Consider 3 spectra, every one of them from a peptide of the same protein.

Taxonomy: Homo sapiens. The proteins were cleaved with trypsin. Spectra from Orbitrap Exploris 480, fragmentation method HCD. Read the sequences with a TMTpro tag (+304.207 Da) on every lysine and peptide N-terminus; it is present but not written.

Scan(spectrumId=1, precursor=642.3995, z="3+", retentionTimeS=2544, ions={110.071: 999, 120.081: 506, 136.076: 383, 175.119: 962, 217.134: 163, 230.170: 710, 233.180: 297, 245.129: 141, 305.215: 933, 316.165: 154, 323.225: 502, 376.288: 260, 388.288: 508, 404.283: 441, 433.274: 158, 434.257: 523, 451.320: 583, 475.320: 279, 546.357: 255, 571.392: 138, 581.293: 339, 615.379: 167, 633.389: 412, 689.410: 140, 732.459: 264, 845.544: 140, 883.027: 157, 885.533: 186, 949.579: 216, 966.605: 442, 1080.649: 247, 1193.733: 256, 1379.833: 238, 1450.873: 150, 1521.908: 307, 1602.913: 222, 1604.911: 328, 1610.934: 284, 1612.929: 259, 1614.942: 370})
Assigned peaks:
m/z 136.076: immonium Y
m/z 175.119: y1
m/z 305.215: tag ion
m/z 376.288: a1
m/z 404.283: b1
m/z 475.320: b2
m/z 546.357: b3
m/z 615.379: b4-H2O
m/z 633.389: b4
m/z 732.459: b5
m/z 845.544: b6
m/z 949.579: y5-NH3
m/z 966.605: y5
m/z 1080.649: y6
m/z 1193.733: y7
m/z 1379.833: y9
m/z 1450.873: y10
m/z 1521.908: y11
What it could be:
* VAASVLNPYVKR 99%

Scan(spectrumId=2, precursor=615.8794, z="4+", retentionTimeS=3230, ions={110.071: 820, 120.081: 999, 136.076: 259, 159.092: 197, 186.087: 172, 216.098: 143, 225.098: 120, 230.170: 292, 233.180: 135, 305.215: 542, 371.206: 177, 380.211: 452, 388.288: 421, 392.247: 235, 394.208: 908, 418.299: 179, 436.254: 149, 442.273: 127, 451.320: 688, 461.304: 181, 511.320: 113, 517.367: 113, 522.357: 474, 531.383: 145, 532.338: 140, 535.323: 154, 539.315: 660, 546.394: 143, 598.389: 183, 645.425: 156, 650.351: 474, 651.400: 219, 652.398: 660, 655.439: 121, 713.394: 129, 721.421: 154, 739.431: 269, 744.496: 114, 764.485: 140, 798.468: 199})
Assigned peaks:
m/z 120.081: immonium F
m/z 305.215: tag ion
m/z 392.247: b1
m/z 451.320: y1
m/z 511.320: a2
m/z 522.357: y2
m/z 539.315: b2
m/z 651.400: y3
m/z 652.398: b3
m/z 655.439: y6++
m/z 721.421: b4-H2O
m/z 739.431: b4
m/z 764.485: y4
What it could be:
* SFLSQGQVLKLEAK 99%

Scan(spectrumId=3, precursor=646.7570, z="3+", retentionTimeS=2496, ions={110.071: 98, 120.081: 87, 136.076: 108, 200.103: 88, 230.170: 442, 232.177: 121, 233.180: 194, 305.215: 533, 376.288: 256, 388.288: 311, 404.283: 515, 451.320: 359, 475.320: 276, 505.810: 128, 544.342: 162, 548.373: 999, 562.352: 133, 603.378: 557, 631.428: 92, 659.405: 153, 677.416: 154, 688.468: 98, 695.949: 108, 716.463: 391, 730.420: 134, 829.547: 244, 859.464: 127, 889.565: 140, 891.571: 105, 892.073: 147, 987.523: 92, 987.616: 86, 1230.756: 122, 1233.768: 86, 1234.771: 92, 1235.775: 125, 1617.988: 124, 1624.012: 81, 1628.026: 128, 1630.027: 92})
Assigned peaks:
m/z 200.103: int. AQ
m/z 305.215: tag ion
m/z 376.288: a1
m/z 404.283: b1
m/z 451.320: y1
m/z 475.320: b2
m/z 544.342: int. KE-H2O
m/z 548.373: y2
m/z 562.352: int. KE
m/z 603.378: b3
m/z 631.428: b6++
m/z 659.405: y3-H2O
m/z 677.416: y3
m/z 688.468: a4
m/z 695.949: b7++
m/z 716.463: b4
m/z 829.547: b5
What it could be:
* VAQILKEPK 99%

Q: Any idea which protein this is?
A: ATP synthase peripheral stalk subunit OSCP, mitochondrial (ATP5PO, P48047).

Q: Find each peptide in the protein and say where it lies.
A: VAQILKEPK (65-73), VAASVLNPYVKR (74-85), SFLSQGQVLKLEAK (163-176).

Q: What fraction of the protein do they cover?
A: In residues: 35 of 213, or 16%.